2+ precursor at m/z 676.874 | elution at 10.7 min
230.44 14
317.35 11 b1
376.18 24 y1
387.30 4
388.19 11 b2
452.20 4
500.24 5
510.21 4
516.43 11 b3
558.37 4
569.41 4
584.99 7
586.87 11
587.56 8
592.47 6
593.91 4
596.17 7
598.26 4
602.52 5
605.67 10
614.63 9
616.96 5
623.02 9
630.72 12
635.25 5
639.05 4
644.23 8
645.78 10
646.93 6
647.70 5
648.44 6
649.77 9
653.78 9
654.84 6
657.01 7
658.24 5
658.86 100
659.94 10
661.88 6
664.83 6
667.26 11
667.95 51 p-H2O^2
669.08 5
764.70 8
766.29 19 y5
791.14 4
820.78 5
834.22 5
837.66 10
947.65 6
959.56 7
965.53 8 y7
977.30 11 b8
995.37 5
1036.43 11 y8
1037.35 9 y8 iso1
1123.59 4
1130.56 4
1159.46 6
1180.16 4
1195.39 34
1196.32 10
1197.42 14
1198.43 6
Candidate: [+229.1629]-SAQASSSEK[+229.1629]
Probability: 95%
Modifications: a TMT 6/10/11-plex tag on the N-terminus and a TMT 6/10/11-plex tag on K9
Elemental formula: C50[13C]8H99N13[15N]2O21
Bonds covered: 5 of 8
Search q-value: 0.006
Source protein: Protein ITPRID2 (Itprid2, Q922B9)
Neutral mass: 1351.733 Da
Order not shown by the fragments: S5-E8

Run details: Organisms in this study: Homo sapiens and Mus musculus. The study asks how loss or mutation of the proteasome shuttle UBQLN2, linked to familial ALS/FTD, changes the proteome of mouse neural tissue. This dataset is one TMT10-plex of hippocampus from Ubqln2 knockout and wild-type littermate male mice. It was split into 12 high-pH reversed-phase fractions, each analysed by SPS-MS3. Sample details: material: hippocampus; tmt channels: Ubqln2 knockout and wild type littermates mixed; method: TMT10-plex SPS-MS3, Orbitrap Fusion; fraction: 11. Proteolysis: trypsin. The fragmentation method was CID. Fragment tolerance: 0.5 m/z.